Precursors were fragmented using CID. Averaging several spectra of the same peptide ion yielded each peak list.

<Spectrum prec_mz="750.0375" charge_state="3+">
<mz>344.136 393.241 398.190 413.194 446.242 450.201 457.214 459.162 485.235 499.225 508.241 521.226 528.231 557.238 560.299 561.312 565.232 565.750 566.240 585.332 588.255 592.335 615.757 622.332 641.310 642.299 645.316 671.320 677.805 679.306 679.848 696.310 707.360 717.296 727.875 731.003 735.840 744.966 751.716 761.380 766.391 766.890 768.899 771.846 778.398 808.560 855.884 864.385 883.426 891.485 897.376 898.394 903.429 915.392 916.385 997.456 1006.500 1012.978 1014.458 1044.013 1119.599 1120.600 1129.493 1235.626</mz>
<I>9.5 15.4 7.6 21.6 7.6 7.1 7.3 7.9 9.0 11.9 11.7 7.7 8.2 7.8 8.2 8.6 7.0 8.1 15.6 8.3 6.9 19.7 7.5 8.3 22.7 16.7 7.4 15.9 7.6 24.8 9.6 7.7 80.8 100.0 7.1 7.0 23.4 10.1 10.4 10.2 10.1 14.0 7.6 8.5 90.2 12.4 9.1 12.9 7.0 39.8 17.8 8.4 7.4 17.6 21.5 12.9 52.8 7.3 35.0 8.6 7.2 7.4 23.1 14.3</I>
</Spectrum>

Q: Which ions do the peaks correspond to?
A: internal DID (344.136); y3 (393.241); internal PTVD (413.194); y8^2 (446.242); y10^2 (560.299); b11^2 (565.232); b6 (588.255); y5 (592.335); internal PTVDID (641.310); b13^2 (679.306); y6 (707.360); b7 (717.296); b14^2 (735.840); y7-NH3 (761.380); y14^2 (766.391); y14^2 isotope (766.890); y7 (778.398); b17-NH3^2 (855.884); b17^2 (864.385); y8 (891.485); b9-H2O (897.376); b9-H2O isotope (898.394); b9 (915.392); y9 (1006.500); b10 (1014.458); y19-NH3^2 (1044.013); y10 (1119.599); y10 isotope (1120.600); b11 (1129.493)

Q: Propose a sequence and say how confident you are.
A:
1. SGKDEAEPTVDIDLADAQVFK, probability 0.99

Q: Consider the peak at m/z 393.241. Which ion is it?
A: m/z 393.241, ion y3, the last 3 residues (VFK), charge 1+.

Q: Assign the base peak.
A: m/z 717.296, ion b7, the first 7 residues (SGKDEAE), charge 1+.